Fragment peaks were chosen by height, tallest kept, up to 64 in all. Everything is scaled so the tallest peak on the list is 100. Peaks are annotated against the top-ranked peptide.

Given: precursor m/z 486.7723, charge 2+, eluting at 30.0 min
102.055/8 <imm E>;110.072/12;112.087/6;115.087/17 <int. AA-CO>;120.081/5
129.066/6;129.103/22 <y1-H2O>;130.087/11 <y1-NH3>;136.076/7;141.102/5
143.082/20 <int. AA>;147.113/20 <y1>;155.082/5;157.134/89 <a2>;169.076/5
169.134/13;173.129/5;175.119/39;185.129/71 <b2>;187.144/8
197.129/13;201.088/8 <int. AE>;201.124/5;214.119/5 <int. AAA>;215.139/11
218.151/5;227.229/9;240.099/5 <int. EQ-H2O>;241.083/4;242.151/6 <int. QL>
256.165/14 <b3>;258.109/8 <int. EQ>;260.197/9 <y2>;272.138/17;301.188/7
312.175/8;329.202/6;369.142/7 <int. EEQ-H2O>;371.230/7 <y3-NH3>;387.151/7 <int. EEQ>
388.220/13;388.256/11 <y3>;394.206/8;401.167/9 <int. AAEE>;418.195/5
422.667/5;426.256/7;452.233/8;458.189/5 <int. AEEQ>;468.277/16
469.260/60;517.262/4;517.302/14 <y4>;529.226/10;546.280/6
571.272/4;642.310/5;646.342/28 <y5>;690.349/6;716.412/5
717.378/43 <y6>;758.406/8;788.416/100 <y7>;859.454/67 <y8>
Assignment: LAAAEEQLK, probability 0.99
Modifications: none; Formula: C42H73N11O15; Theoretical neutral mass: 971.5288 Da; Precursor mass error: +1.3 ppm; Matched intensity: 62%; Bonds covered: 8 of 8; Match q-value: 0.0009; Taxon: Danio rerio; Measured neutral mass: 971.530 Da; Order taken from the database: none

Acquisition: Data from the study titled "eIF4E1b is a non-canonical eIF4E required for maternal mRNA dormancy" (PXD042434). The sample was prepared from Danio rerio. Proteins were digested with trypsin. Tandem mass spectra were obtained by HCD.